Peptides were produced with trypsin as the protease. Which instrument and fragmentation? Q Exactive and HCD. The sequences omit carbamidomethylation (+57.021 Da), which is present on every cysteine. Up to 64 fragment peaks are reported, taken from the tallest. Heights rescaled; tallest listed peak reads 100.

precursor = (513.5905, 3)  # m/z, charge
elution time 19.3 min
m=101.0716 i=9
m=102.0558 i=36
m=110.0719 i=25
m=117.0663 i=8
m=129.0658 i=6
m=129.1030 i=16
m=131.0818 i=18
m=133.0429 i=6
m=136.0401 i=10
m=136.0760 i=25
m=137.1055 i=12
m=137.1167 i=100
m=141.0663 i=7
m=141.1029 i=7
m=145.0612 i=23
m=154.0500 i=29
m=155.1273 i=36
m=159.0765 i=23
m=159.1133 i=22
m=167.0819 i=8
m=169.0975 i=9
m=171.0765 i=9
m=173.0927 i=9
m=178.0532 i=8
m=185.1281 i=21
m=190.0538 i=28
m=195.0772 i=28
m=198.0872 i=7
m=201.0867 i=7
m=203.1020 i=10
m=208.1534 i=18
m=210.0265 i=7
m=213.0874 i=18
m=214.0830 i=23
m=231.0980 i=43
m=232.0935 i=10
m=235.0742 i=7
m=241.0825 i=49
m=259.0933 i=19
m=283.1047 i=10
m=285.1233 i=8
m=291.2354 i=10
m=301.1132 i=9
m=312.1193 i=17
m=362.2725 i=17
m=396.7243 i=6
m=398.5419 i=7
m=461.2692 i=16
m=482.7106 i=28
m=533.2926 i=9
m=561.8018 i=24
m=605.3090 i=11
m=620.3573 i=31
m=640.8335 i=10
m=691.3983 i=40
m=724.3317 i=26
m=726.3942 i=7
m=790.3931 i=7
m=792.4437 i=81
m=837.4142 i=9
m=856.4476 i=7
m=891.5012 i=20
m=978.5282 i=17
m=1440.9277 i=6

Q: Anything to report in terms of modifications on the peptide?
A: Yes. Present: a heavy SILAC label on K14 and a heavy SILAC label on K15.

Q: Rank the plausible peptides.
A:
  EEASGSSVTAEEAK[+8.0142]K[+8.0142] [high, 99%]

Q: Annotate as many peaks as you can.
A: a1 (102.0558); SG-CO internal (117.0663); AS-CO internal (131.0818); y1-H2O (137.1167); AS-H2O internal (141.0663); SG internal (145.0612); y1 (155.1273); AS internal (159.0765); TA internal (173.0927); EA internal (201.0867); AK[+8.0142] internal (208.1534); SGS-H2O internal (214.0830); a2 (231.0980); SGS internal (232.0935); b2-H2O (241.0825); b2 (259.0933); y2 (291.2354); b3-H2O (312.1193); y3 (362.2725); y7^2 (396.7243); y10^2 (533.2926); y11^2 (561.8018); y12^2 (605.3090); y5 (620.3573); y13^2 (640.8335); y6 (691.3983); y7 (792.4437); y8 (891.5012); y9 (978.5282)

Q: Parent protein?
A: X-ray repair cross-complementing protein 5 (XRCC5, P13010, Homo sapiens), residues 689 to 703.

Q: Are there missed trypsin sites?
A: No, none.